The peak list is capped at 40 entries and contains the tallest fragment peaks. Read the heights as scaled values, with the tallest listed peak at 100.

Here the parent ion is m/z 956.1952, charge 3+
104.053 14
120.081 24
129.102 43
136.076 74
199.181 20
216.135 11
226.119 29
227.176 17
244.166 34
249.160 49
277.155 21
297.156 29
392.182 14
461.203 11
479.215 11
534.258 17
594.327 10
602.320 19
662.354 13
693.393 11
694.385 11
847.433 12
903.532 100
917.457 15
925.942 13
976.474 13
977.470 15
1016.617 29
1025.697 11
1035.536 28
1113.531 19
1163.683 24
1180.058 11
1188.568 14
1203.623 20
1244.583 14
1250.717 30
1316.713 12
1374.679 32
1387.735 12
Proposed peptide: IIYTKTDEAPALATQSFLPIVQAFTK (90%)
Mods: none | Elemental formula: C134H212N30O39 | Calculated mass: 2865.5528 Da | Mass error: +3.8 ppm | Intensity explained: 61% | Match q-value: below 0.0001 | Protein: Isocitrate dehydrogenase [NADP] (Celly_0015, F0RFA8) | Position in protein: 4-29 | Species: Cellulophaga lytica | Observed mass: 2865.564 Da
Peaks accounted for: 903.532 -> y8+; 136.076 -> imm(Y); 249.160 -> int IY-CO; 129.102 -> y1-H2O+; 1250.717 -> y11+; 1016.617 -> y9+; 1035.536 -> b9+; 1163.683 -> y10+; 120.081 -> imm(F); 277.155 -> int IY; 1203.623 -> b11+; 199.181 -> a2+; 602.320 -> b11++; 227.176 -> b2+; 1316.713 -> b12+; 1387.735 -> b13+; 693.393 -> y6+; 694.385 -> b13++; 594.327 -> y5+

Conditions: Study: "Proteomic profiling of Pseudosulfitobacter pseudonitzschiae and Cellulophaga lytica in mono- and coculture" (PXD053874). Species listed for the study: Cellulophaga lytica and Pseudosulfitobacter pseudonitzschiae. Conditions of this sample: material: cells from agar colonies; medium: RMAR agar (1.2% agar). Protease: trypsin. Which instrument and fragmentation? Orbitrap Exploris 480 and HCD.